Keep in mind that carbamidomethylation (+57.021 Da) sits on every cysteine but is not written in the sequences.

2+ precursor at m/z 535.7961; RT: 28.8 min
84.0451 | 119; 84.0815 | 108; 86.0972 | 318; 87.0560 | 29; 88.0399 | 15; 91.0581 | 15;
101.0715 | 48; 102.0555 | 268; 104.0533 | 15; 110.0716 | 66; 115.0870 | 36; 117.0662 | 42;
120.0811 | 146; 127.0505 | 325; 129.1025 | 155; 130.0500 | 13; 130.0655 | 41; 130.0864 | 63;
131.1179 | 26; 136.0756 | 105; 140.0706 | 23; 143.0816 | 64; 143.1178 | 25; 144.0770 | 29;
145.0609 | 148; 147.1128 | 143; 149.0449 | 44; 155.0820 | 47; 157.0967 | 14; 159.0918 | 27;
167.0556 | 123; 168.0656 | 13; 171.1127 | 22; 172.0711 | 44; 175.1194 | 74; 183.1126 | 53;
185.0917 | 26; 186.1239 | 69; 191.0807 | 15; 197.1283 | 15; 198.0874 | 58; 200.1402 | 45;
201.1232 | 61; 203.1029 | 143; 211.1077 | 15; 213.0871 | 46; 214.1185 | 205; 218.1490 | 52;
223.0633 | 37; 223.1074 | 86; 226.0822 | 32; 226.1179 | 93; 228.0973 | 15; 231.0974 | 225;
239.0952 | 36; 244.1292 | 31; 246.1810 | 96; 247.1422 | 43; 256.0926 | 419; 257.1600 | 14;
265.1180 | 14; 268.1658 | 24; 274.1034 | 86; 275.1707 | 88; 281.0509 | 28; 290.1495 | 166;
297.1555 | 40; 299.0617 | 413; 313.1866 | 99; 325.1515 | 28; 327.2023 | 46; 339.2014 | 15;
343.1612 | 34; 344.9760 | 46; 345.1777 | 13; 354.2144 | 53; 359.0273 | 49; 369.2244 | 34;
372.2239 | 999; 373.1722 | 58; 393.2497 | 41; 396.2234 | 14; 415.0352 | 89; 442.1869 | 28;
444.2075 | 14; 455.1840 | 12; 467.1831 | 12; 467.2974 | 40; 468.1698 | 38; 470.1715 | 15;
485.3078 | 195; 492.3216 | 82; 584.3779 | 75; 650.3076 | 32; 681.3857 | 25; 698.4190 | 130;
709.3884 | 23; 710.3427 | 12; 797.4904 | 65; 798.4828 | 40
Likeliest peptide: (carb)-TEVNVLPGAK, 99%
Mods: carbamylation on the N-terminus | Chemical formula: C46H79N13O16 | Monoisotopic mass: 1069.5768 Da | Intensity explained: 51%
Annotation: y1 (147.1128), y2 (218.1490), y3 (275.1707), y4 (372.2239), y5 (485.3078), y6 (584.3779), y7 (698.4190), y8 (797.4904), b1 (145.0609), b2 (274.1034), b3 (373.1722), y1-H2O (129.1025), y1-NH3 (130.0864), y2-H2O (200.1402), y2-NH3 (201.1232), y3-H2O (257.1600), y4-H2O (354.2144), b2-H2O (256.0926), a1 (117.0662), a3 (345.1777), internal PGA (226.1179), internal LPG (268.1658), internal VNV (313.1866), internal EVN-H2O (325.1515), internal NVL (327.2023), internal LPGA (339.2014), internal EVN (343.1612), imm E-H2O (84.0451), imm K-NH3 (84.0815), imm L/I (86.0972), imm N (87.0560), imm E (102.0555)

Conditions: This one is from Homo sapiens. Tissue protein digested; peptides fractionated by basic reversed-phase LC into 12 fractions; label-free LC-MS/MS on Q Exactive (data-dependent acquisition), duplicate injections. Conditions of this sample: material: lung tissue; clinical group: lung squamous cell carcinoma tumor; method: label-free LC-MS/MS, Q Exactive, basic reversed-phase fractionation; fraction: bRPLC fraction 06. Protease: trypsin. Fragmentation: HCD.